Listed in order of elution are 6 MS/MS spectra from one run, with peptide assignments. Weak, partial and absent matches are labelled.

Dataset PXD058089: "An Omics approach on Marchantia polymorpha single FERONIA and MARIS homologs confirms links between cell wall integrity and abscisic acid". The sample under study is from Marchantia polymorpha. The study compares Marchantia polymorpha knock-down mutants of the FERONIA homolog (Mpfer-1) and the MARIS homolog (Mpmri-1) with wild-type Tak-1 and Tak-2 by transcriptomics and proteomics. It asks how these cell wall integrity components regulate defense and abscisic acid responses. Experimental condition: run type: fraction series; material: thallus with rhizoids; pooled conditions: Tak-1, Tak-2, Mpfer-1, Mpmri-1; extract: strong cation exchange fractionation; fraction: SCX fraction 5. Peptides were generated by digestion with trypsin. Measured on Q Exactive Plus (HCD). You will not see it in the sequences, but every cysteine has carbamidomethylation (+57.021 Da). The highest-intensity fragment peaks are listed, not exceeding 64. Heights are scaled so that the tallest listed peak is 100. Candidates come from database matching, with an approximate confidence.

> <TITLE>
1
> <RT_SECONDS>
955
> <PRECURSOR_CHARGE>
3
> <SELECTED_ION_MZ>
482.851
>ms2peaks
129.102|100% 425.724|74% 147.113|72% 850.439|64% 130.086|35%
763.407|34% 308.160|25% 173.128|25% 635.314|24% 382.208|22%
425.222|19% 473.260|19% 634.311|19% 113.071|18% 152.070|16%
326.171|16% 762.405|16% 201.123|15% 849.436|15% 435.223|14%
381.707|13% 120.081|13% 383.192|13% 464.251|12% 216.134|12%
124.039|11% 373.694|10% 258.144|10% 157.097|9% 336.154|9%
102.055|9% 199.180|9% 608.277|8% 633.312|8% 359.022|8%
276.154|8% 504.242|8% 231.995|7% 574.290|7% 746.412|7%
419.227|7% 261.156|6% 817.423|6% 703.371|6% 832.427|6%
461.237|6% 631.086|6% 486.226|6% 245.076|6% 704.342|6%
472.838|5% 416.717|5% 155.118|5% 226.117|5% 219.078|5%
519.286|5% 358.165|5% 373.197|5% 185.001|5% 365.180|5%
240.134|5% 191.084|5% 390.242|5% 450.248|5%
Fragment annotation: 147.113 -> y1+ | 261.156 -> y2+ | 504.242 -> y4+ | 703.371 -> y6+ | 631.086 -> b5+ | 129.102 -> y1-H2O+ | 130.086 -> y1-NH3+ | 486.226 -> y4-H2O+ | 308.160 -> y5-NH3++ | 464.251 -> y8-H2O++ | 359.022 -> a3+ | 102.055 -> imm E
Shortlist: {"GM[Oxidation]EDELAKENNK with an iron(III) ion in place of three protons (+52.911 Da); the site is not settled": 0.90}

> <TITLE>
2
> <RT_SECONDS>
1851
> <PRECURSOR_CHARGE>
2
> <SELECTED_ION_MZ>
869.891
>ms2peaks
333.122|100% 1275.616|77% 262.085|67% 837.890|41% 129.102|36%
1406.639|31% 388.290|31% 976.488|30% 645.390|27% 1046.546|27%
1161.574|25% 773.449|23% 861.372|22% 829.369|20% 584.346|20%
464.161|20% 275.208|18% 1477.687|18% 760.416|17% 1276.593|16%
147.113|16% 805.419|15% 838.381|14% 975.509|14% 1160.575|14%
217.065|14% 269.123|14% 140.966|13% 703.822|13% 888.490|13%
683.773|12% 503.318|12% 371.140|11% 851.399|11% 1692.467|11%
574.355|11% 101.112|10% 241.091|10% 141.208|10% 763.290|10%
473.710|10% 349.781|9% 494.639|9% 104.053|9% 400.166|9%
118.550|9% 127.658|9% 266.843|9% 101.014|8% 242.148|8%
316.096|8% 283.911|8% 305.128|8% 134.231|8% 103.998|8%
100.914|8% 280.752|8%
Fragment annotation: 147.113 -> y1+ | 275.208 -> y2+ | 388.290 -> y3+ | 503.318 -> y4+ | 574.355 -> y5+ | 645.390 -> y6+ | 975.509 -> y9+ | 1046.546 -> y10+ | 1161.574 -> y11+ | 1275.616 -> y12+ | 1477.687 -> y14+ | 262.085 -> b2+ | 333.122 -> b3+ | 464.161 -> b4+ | 129.102 -> y1-H2O+ | 269.123 -> b3-CH4SO+ | 316.096 -> b3-NH3+ | 400.166 -> b4-CH4SO+ | 305.128 -> a3+ | 837.890 -> p-CH4SO++ | 861.372 -> p-NH3++ | 104.053 -> imm M
Shortlist: {"M[Oxidation]NAMNN[Deamidated]ASENAADLKK": 0.45, "M[Oxidation]NAMNNASEN[Deamidated]AADLKK": 0.40, "M[Oxidation]NAMN[Deamidated]NASENAADLKK": 0.10}

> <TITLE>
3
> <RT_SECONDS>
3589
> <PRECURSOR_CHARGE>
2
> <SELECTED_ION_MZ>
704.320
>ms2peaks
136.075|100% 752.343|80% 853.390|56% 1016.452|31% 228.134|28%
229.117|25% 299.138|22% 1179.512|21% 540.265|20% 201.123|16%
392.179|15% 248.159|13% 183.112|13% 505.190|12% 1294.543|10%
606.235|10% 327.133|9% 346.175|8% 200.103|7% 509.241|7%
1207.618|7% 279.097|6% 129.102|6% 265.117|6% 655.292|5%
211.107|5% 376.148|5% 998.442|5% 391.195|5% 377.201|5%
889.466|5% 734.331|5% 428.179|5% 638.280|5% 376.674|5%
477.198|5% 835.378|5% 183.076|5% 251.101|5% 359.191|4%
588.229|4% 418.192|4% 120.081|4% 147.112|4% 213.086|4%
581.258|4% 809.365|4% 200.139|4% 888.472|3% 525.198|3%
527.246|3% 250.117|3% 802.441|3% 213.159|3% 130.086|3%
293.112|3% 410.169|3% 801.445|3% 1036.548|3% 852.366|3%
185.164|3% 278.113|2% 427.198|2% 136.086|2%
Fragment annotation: 147.112 -> y1+ | 248.159 -> y2+ | 377.201 -> y3+ | 540.265 -> y4+ | 655.292 -> y5+ | 752.343 -> y6+ | 376.674 -> y6++ | 853.390 -> y7+ | 427.198 -> y7++ | 1016.452 -> y8+ | 1179.512 -> y9+ | 1294.543 -> y10+ | 229.117 -> b2+ | 392.179 -> b3+ | 129.102 -> y1-H2O+ | 130.086 -> y1-NH3+ | 359.191 -> y3-H2O+ | 734.331 -> y6-H2O+ | 835.378 -> y7-H2O+ | 418.192 -> y7-H2O++ | 998.442 -> y8-H2O+ | 581.258 -> y9-H2O++ | 211.107 -> b2-H2O+ | 638.280 -> b5-H2O+ | 201.123 -> a2+ | 213.086 -> int(PD) | 251.101 -> int(N[Deamidated]Y-CO) | 265.117 -> int(YT) | 279.097 -> int(N[Deamidated]Y) | 293.112 -> int(YE) | 299.138 -> int(YY-CO) | 327.133 -> int(YY) | 376.148 -> int(PDY) | 410.169 -> int(YYT-H2O) | 428.179 -> int(YYT) | 477.198 -> int(YTPD) | 505.190 -> int(PDYE) | 606.235 -> int(PDYET) | 136.075 -> imm Y
Shortlist: {"LN[Deamidated]YYTPDYETK": 0.99}
Mods: deamidation on N2
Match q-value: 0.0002

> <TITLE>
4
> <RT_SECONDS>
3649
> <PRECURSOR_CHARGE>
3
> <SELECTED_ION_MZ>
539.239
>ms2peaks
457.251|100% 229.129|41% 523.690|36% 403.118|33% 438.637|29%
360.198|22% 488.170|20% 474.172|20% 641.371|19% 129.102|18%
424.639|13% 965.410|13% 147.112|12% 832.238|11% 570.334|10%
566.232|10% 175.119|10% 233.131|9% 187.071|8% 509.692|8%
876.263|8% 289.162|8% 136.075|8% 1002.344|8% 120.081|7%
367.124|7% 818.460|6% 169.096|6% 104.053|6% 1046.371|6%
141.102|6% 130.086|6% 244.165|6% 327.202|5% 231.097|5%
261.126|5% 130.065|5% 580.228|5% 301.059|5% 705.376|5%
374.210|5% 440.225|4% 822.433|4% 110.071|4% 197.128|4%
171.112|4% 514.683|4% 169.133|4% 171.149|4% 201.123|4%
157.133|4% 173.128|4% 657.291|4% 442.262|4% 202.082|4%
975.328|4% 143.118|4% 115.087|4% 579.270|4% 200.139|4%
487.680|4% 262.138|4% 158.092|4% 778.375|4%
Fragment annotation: 175.119 -> y1+ | 289.162 -> y3+ | 360.198 -> y4+ | 457.251 -> y5+ | 229.129 -> y5++ | 570.334 -> y6+ | 641.371 -> y7+ | 657.291 -> y13++ | 202.082 -> b3+ | 876.263 -> b9+ | 975.328 -> b10+ | 1046.371 -> b11+ | 158.092 -> y1-NH3+ | 440.225 -> y5-NH3+ | 136.075 -> imm Y
Shortlist: {"GGSTGYEDAVALPAGGR with a calcium ion in place of two protons (+37.947 Da) (unlocalised)": 0.90}

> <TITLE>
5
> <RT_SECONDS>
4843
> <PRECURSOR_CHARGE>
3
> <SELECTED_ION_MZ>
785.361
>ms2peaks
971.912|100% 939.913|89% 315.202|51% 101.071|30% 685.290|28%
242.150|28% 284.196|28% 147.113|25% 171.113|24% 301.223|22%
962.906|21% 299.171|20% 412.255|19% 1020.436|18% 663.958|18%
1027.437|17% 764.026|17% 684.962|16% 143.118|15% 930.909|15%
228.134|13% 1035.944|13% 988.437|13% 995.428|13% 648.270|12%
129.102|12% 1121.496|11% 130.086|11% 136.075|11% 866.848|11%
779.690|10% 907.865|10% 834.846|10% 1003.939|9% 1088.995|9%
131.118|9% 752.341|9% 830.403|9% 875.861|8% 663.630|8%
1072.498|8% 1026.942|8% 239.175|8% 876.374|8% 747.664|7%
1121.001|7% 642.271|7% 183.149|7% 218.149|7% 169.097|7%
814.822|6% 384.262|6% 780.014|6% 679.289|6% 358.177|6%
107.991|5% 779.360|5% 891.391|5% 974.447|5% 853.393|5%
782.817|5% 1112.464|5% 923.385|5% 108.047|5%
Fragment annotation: 147.113 -> y1+ | 218.149 -> y2+ | 315.202 -> y3+ | 830.403 -> y9+ | 866.848 -> y17++ | 923.385 -> y18++ | 971.912 -> y19++ | 1035.944 -> y20++ | 1121.001 -> y22++ | 747.664 -> y22+++ | 171.113 -> b2+ | 284.196 -> b3+ | 412.255 -> b4+ | 129.102 -> y1-H2O+ | 130.086 -> y1-NH3+ | 834.846 -> y17-CH4SO++ | 891.391 -> y18-CH4SO++ | 939.913 -> y19-CH4SO++ | 962.906 -> y19-H2O++ | 1003.939 -> y20-CH4SO++ | 1026.942 -> y20-H2O++ | 1027.437 -> y20-NH3++ | 1088.995 -> y22-CH4SO++ | 143.118 -> a2+ | 384.262 -> a4+ | 764.026 -> p-CH4SO+++ | 779.360 -> p-H2O+++ | 779.690 -> p-NH3+++ | 169.097 -> int(PA) | 242.150 -> int(IQ) | 299.171 -> int(GIQ) | 358.177 -> int(PIM[Oxidation]) | 101.071 -> imm Q | 1121.496 -> y22++ M+1
Shortlist: {"LGIQPIM[Oxidation]MSAGELESGNAGEPAK with a calcium ion in place of two protons (+37.947 Da); the site is not settled": 0.25, "LGIQPIMM[Oxidation]SAGELESGNAGEPAK, carrying a calcium ion in place of two protons (+37.947 Da) at an undetermined site": 0.15}

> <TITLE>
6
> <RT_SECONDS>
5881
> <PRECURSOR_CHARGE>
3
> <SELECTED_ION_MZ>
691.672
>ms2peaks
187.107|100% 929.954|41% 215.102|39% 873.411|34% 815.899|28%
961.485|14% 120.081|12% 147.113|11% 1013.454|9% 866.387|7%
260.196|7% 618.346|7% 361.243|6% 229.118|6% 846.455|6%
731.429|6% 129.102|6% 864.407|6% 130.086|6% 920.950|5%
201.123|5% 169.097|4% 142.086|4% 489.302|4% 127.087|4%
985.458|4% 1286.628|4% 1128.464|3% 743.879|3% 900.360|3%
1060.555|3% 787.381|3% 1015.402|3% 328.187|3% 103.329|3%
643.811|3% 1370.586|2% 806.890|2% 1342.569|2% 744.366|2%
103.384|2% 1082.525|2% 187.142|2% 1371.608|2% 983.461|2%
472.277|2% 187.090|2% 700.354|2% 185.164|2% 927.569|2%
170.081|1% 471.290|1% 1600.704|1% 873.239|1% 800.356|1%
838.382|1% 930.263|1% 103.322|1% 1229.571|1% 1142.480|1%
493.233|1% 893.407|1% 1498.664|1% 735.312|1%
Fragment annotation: no ion series assigned
Shortlist: no reliable match